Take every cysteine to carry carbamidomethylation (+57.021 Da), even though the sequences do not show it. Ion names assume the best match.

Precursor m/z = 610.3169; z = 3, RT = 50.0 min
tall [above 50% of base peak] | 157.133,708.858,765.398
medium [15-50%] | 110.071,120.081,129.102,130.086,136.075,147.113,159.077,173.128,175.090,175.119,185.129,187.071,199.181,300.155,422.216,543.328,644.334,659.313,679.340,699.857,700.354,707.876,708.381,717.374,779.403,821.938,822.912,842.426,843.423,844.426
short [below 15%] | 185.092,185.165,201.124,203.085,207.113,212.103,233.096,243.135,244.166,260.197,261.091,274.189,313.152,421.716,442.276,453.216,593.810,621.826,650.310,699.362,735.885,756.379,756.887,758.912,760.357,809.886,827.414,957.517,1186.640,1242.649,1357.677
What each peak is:
ion	m/z
y1 +K	147.113
y10^2+	593.810
y11^2+ +T	644.334
y12^2+ +E	708.858
y13^2+ +L	765.398
y14^2+ +L	821.938
b2 +DA	187.071
b3 +L	300.155
y1-H2O	129.102
y1-NH3	130.086
y12-H2O^2+	699.857
y13-NH3^2+	756.887
a2	159.077
y12-H2O^2+ isotope	700.354
Candidate: DALLETVNRLQGENEK
Probability correct: 90%
Modified residues: none; Molecular formula: C76H129N23O29; Precursor mass error: -2.1 ppm; Matched intensity: 35%; Backbone bonds with an ion: 6 of 15; Stretches of unproven order: D1-A2, V7-E15

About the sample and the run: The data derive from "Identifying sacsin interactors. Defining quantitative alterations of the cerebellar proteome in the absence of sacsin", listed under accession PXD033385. The study's record names Homo sapiens and Mus musculus. Sample conditions: strain: C57BL/6; material: cerebellum; genotype: Sacs knockout; extract: whole tissue lysate (8 M urea); method: Orbitrap Exploris 480. The protease here was trypsin. The spectra were recorded with HCD fragmentation.